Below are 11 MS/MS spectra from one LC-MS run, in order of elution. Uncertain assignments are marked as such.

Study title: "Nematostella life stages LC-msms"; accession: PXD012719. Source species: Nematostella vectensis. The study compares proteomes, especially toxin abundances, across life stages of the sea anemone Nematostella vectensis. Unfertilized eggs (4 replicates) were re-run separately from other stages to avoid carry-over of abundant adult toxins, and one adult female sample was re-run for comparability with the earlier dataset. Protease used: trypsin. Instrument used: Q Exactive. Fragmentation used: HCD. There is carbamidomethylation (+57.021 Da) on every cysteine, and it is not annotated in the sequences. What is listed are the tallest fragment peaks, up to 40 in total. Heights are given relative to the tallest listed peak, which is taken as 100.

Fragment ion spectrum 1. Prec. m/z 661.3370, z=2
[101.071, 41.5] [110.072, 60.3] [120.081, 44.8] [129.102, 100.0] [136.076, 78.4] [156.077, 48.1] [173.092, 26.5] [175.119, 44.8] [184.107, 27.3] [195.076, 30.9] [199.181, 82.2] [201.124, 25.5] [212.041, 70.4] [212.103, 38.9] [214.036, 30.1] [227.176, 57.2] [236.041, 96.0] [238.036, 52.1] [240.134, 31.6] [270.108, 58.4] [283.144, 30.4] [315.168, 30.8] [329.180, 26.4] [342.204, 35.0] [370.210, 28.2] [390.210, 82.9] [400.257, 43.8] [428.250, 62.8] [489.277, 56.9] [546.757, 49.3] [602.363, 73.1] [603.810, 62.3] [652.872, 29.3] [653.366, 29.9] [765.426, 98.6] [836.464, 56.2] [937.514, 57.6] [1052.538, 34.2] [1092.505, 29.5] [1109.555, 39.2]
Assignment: NPGDTAYLVSQR selected as M+1
Est. probability: 90%
Other possibilities: none close
Molecular formula: C56H89N17O20 | Explained intensity: 49% | Cleavages seen: 10 of 11 | Precursor neutral mass: 1320.659 Da (M+1 peak)
Interpreted peaks:
mz,ion
175.119,y1
390.210,y3
489.277,y4
602.363,y5
765.426,y6
836.464,y7
937.514,y8
1052.538,y9
1109.555,y10
603.810,y11++
212.103,b2
195.076,b2-NH3
184.107,a2
270.108,int(PGD)
315.168,int(VSQ)
428.250,int(LVSQ)
101.071,imm Q
136.076,imm Y

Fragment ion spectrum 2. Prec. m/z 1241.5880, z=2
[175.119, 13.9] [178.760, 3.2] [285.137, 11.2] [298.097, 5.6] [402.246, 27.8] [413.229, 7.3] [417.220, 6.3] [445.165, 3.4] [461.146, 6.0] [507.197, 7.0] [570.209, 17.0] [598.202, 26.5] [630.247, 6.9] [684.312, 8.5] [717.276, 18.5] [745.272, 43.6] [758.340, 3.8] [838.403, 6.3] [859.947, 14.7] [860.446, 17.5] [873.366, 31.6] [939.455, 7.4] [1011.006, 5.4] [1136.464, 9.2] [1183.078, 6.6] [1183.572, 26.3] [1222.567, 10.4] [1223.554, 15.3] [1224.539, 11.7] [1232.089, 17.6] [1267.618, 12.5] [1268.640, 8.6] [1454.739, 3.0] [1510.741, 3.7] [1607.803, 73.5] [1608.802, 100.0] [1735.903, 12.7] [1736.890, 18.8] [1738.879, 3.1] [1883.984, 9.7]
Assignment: DGQCHFKPGSVGATVTGYTDVQR selected as M+2
Est. probability: 99%
Other possibilities: none close
Molecular formula: C105H162N32O36S | Explained intensity: 80% | Cleavages seen: 11 of 22 | Precursor neutral mass: 2481.161 Da (M+2 peak)
Interpreted peaks:
mz,ion
175.119,y1
402.246,y3
838.403,y7
939.455,y8
1267.618,y12
1510.741,y15
1607.803,y16
1735.903,y17
1183.078,y22++
461.146,b4
598.202,b5
745.272,b6
873.366,b7
859.947,y17-NH3++
570.209,a5
717.276,a6
1232.089,prec-NH3++
285.137,int(HF)
298.097,int(CH)
413.229,int(HFK)
445.165,int(CHF)
860.446,y17-NH3++ 13C
1183.572,y22++ 13C
1608.802,y16 13C

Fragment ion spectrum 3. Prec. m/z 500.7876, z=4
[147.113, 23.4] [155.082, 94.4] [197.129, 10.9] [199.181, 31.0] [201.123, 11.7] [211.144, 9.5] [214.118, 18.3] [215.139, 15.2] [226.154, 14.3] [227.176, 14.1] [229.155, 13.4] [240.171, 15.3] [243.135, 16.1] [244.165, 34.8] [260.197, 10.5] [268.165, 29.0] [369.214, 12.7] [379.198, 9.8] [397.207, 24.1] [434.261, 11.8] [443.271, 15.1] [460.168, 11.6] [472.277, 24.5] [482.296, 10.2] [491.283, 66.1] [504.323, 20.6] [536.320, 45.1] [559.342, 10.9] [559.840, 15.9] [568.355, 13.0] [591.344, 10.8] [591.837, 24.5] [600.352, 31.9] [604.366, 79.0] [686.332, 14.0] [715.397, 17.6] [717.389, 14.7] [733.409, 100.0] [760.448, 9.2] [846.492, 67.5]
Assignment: LINSEEIQSVIRPM[Oxidation]KPK selected as M+2
Est. probability: 75%
Other possibilities: LINSEEIQSVIRP[Oxidation]MKPK selected as M+2, 10%; something unlisted, 15%
Precursor neutral mass: 1999.121 Da (M+2 peak)
Interpreted peaks (best match):
mz,ion
147.113,y1
244.165,y2
443.271,y7++
536.320,y9++
600.352,y10++
227.176,b2
686.332,b6
226.154,y2-H2O
504.323,y9-CH4SO++
591.344,y10-H2O++
591.837,y10-NH3++
199.181,a2
460.168,int(NSEE)

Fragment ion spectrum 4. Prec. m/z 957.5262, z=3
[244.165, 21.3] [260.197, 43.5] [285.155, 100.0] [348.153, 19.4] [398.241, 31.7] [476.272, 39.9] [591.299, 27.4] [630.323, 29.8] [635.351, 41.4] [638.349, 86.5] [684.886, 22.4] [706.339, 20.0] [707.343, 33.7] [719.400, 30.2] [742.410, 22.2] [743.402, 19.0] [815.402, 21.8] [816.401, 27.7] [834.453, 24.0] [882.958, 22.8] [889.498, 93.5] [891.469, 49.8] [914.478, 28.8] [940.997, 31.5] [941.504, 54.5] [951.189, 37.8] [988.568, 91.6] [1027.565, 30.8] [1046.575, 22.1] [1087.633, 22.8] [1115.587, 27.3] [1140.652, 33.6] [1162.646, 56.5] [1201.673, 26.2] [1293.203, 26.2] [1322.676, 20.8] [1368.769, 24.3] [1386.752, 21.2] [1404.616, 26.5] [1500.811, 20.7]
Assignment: NGLLIEHHLIEVNGQNVVGLKDSEIK selected as M+2
Est. probability: 99%
Other possibilities: none close
Molecular formula: C126H210N36O40 | Explained intensity: 68% | Cleavages seen: 17 of 25 | Precursor neutral mass: 2869.557 Da (M+2 peak)
Interpreted peaks:
mz,ion
260.197,y2
476.272,y4
591.299,y5
719.400,y6
889.498,y8
988.568,y9
1087.633,y10
1201.673,y11
1386.752,y13
1500.811,y14
1046.575,y19++
285.155,b3
398.241,b4
914.478,b8
1027.565,b9
1140.652,b10
635.351,b11++
1368.769,b12
684.886,b12++
834.453,b15++
891.469,b16++
940.997,b17++
882.958,b16-NH3++
951.189,prec-NH3+++
941.504,b17++ 13C

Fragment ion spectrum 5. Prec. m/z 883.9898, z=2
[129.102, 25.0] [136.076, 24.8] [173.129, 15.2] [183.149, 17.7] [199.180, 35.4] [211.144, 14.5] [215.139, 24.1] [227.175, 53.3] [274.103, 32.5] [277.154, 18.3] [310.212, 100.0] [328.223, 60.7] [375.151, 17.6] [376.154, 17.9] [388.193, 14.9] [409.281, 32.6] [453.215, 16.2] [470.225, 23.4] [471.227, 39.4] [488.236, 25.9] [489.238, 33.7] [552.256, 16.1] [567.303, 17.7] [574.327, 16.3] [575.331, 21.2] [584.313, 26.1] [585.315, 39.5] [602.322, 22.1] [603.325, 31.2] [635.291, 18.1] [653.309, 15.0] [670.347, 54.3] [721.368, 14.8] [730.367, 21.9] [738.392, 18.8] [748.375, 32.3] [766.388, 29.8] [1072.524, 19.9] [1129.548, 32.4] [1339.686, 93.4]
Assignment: IITVPLGPDANTNELAK selected as M+1
Est. probability: 90%
Other possibilities: none close
Molecular formula: C78H132N20O26 | Explained intensity: 50% | Cleavages seen: 6 of 16 | Precursor neutral mass: 1765.965 Da (M+1 peak)
Interpreted peaks:
mz,ion
488.236,y9++
1072.524,y10
1129.548,y11
1339.686,y13
670.347,y13++
227.175,b2
328.223,b3
129.102,y1-H2O
310.212,b3-H2O
409.281,b4-H2O
199.180,a2
183.149,int(PL-CO)
211.144,int(PL)
215.139,int(IT)

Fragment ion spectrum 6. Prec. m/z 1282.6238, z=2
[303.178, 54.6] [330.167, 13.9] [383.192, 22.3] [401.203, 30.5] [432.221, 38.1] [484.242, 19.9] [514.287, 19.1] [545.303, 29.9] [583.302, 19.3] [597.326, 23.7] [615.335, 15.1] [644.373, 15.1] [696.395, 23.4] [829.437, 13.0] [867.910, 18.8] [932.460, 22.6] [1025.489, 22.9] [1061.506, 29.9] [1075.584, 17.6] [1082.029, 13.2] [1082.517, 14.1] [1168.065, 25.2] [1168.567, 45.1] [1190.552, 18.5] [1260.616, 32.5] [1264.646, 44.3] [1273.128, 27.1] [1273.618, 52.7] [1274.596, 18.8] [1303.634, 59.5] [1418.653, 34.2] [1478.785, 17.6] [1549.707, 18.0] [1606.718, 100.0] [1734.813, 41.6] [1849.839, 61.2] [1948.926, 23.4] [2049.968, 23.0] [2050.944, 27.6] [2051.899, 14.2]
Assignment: LDTALTVDKGMDLEECQVIEQR selected as M+1
Est. probability: 99%
Other possibilities: none close
Molecular formula: C106H179N29O40S2 | Explained intensity: 83% | Cleavages seen: 18 of 21 | Precursor neutral mass: 2563.233 Da (M+1 peak)
Interpreted peaks:
mz,ion
303.178,y2
432.221,y3
545.303,y4
644.373,y5
932.460,y7
1061.506,y8
1190.552,y9
1303.634,y10
1418.653,y11
1549.707,y12
1606.718,y13
1734.813,y14
867.910,y14++
1849.839,y15
1948.926,y16
2049.968,y17
1025.489,y17++
1082.029,y18++
1168.065,y20++
330.167,b3
401.203,b4
514.287,b5
615.335,b6
829.437,b8
1260.616,b12
383.192,b4-H2O
597.326,b6-H2O
696.395,b7-H2O
1273.128,prec-H2O++
1273.618,prec-NH3++
1168.567,y20++ 13C

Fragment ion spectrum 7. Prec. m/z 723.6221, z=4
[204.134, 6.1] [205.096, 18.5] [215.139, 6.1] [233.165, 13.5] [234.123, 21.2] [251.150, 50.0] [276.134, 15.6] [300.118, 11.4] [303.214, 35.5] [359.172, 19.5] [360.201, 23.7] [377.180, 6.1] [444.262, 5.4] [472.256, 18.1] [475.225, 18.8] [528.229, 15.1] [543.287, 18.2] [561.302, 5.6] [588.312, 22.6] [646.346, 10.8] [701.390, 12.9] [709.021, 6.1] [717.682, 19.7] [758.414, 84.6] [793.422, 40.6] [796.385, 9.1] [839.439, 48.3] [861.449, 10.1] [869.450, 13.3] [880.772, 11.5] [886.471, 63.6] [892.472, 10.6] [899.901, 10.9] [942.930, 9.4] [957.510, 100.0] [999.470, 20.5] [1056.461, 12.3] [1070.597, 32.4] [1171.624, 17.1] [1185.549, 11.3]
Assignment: IHPSDLDIYDKPVVYNEVFLDDKR selected as M+1
Est. probability: 90%
Other possibilities: none close
Molecular formula: C132H200N32O41 | Explained intensity: 24% | Cleavages seen: 6 of 23 | Precursor neutral mass: 2890.459 Da (M+1 peak)
Interpreted peaks:
mz,ion
303.214,y2
646.346,y5
793.422,y6
892.472,y7
861.449,y14++
880.772,y22+++
251.150,b2
869.450,b15-H2O++
300.118,int(PSD)
377.180,int(VYN)
528.229,int(PSDLD)

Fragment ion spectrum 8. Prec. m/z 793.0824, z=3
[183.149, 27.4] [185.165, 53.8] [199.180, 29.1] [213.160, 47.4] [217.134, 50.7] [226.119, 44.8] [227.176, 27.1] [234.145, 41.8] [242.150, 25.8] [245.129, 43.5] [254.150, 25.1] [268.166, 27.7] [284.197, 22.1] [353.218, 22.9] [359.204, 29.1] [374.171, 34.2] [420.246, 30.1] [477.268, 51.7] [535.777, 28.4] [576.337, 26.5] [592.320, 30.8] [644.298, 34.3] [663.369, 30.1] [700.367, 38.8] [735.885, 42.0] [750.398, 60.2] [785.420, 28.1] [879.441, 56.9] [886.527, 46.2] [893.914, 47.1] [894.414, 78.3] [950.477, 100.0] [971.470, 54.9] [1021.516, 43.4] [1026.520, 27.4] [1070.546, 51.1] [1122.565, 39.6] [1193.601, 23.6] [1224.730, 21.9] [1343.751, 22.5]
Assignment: LVASAQASQDVLATAAESSVGSVSK selected as M+1
Est. probability: 99%
Other possibilities: none close
Molecular formula: C99H170N28O39 | Explained intensity: 45% | Cleavages seen: 14 of 24 | Precursor neutral mass: 2376.225 Da (M+1 peak)
Interpreted peaks:
mz,ion
234.145,y2
420.246,y4
477.268,y5
576.337,y6
663.369,y7
750.398,y8
879.441,y9
950.477,y10
1021.516,y11
1122.565,y12
1193.601,y13
213.160,b2
284.197,b3
1070.546,b11
353.218,b4-H2O
185.165,a2

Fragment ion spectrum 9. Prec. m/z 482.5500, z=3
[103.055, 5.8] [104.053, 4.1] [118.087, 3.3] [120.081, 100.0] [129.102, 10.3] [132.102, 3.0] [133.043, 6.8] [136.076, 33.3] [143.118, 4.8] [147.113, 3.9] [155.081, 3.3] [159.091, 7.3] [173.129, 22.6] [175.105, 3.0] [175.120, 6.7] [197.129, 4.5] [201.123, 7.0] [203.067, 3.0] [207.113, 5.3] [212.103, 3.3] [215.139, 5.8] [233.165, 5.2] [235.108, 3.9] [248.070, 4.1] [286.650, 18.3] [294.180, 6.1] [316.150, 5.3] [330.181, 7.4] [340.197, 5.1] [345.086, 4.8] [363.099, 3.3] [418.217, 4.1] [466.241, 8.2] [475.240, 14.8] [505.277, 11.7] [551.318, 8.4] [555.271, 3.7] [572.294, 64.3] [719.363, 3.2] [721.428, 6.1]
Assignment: SLDSCYFPGWGR selected as M+1
Est. probability: 99%
Other possibilities: none close
Molecular formula: C65H89N17O19S | Explained intensity: 73% | Cleavages seen: 7 of 11 | Precursor neutral mass: 1444.628 Da (M+1 peak)
Interpreted peaks:
mz,ion
175.120,y1
418.217,y3
475.240,y4
572.294,y5
286.650,y5++
719.363,y6
201.123,b2
316.150,b3
555.271,y5-NH3
173.129,a2
155.081,int(PG)
203.067,int(DS)
248.070,int(SC)
345.086,int(DSC-H2O)
363.099,int(DSC)
120.081,imm F
133.043,imm C(cam)
136.076,imm Y
159.091,imm W

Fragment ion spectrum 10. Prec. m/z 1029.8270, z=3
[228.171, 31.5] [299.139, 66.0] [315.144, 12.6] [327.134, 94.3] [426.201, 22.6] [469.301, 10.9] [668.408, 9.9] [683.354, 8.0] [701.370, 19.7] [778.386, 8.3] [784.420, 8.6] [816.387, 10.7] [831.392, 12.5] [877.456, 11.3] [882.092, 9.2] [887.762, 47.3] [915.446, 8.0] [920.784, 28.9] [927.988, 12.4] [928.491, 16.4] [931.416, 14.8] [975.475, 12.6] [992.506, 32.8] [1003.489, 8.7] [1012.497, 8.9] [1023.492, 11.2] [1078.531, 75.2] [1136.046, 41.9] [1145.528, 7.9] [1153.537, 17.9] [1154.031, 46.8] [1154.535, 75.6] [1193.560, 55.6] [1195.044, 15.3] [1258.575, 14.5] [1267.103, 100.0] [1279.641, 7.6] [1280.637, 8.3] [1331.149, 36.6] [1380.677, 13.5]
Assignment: YYVKFDDGDETWCNLNEIRPVPLSR selected as M+1
Est. probability: 99%
Other possibilities: none close
Molecular formula: C138H204N36O43S | Explained intensity: 75% | Cleavages seen: 13 of 24 | Precursor neutral mass: 3086.459 Da (M+1 peak)
Interpreted peaks:
mz,ion
668.408,y6
469.301,y8++
784.420,y13++
877.456,y14++
927.988,y15++
992.506,y16++
1078.531,y18++
1136.046,y19++
1193.560,y20++
1267.103,y21++
1331.149,y22++
887.762,y22+++
1380.677,y23++
920.784,y23+++
327.134,b2
426.201,b3
701.370,b5
816.387,b6
931.416,b7
1258.575,b20++
683.354,b5-H2O
299.139,a2
1023.492,prec-H2O+++
228.171,int(VK)
928.491,y15++ 13C

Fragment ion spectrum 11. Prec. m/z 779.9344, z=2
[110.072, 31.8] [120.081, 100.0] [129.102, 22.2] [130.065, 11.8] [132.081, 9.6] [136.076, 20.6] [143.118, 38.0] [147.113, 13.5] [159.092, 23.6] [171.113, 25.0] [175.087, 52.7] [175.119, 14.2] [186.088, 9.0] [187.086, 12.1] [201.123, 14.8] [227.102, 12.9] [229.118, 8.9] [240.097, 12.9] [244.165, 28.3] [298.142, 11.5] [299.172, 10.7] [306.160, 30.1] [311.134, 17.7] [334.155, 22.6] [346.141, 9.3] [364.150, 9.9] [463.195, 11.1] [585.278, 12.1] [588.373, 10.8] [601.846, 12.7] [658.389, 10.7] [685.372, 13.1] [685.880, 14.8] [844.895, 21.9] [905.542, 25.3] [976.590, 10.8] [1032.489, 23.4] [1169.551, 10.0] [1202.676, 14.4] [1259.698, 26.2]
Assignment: GIQGPEAGFILNTLK selected as M+1
Est. probability: 99%
Other possibilities: none close
Molecular formula: C71H116N18O21 | Explained intensity: 44% | Cleavages seen: 7 of 14 | Precursor neutral mass: 1557.854 Da (M+1 peak)
Interpreted peaks:
mz,ion
147.113,y1
588.373,y5
905.542,y8
976.590,y9
1202.676,y11
601.846,y11++
1259.698,y12
171.113,b2
299.172,b3
129.102,y1-H2O
685.372,y13-H2O++
685.880,y13-NH3++
143.118,a2
298.142,int(PEA)
120.081,imm F